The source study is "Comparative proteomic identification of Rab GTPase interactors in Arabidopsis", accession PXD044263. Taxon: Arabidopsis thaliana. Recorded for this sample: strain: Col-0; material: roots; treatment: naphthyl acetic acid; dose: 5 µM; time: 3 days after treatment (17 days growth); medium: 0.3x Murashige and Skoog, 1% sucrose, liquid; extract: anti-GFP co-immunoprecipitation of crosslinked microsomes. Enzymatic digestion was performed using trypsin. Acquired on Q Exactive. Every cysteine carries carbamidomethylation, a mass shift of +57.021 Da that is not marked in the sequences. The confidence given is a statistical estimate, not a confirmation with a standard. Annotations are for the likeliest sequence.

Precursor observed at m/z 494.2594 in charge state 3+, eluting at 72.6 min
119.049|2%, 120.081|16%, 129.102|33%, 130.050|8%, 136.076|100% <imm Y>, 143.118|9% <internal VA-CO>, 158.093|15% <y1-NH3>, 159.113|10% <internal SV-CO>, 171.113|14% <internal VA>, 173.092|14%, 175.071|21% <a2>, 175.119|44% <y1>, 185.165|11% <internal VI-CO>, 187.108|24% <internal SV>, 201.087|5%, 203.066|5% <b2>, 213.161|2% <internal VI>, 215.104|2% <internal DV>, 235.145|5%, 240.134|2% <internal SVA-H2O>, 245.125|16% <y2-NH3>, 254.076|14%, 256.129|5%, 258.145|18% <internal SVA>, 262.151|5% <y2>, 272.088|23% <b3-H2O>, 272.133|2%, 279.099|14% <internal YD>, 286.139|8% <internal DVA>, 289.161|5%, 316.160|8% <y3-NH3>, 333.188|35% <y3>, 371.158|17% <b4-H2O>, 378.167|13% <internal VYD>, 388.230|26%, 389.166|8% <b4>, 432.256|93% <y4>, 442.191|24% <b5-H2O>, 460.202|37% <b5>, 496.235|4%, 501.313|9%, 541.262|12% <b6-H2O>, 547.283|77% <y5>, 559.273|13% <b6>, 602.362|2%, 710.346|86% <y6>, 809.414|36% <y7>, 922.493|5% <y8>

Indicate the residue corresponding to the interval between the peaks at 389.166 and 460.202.
Peak-to-peak difference 71.036; matches alanine (A), residue mass 71.037.

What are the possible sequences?
DSSVAVIVYDVASR
How sure: confident
Competing matches: none in contention

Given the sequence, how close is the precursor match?
Calculated m/z: 494.2596; error: -0.4 ppm.

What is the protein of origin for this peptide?
Ras-related protein RABH1b (RABH1B, O80501), residues 81 to 94.

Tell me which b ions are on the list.
b2, b4, b5 and b6.